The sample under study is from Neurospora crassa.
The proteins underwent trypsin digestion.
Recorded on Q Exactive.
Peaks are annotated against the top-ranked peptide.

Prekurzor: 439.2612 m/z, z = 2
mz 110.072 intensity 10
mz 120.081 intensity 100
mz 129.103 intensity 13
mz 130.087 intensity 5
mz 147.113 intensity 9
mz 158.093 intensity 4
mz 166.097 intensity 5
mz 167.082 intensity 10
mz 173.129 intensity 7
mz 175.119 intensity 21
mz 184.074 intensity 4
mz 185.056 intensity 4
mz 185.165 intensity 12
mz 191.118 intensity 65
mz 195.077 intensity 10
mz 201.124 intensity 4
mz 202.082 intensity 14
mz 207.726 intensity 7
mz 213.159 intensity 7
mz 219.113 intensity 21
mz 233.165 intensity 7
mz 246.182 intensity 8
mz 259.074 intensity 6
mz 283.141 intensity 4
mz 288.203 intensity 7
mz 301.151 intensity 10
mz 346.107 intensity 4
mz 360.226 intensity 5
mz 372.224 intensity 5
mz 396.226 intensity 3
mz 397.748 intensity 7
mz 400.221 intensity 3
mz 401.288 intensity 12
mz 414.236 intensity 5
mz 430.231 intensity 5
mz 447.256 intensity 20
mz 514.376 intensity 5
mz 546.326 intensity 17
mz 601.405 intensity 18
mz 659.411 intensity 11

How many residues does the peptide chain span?
Residues: 8.

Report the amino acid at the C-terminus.
Lysine, written K.

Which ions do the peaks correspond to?
147.113 (y1 +K); 246.182 (y2 +V); 360.226 (y3 +N); 447.256 (y4 +S); 546.326 (y5 +V); 659.411 (y6 +L); 219.113 (b2 +AF); 129.103 (y1-H2O); 130.087 (y1-NH3); 430.231 (y4-NH3); 191.118 (a2); 184.074 (int(SN-H2O)); 185.165 (int(LV-CO)); 202.082 (int(SN)); 213.159 (int(LV)); 283.141 (int(VSN-H2O)); 301.151 (int(VSN)); 400.221 (int(VSNV)); 414.236 (int(LVSN)); 120.081 (imm. F)

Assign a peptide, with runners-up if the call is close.
AFLVSNVK, very strong, 99%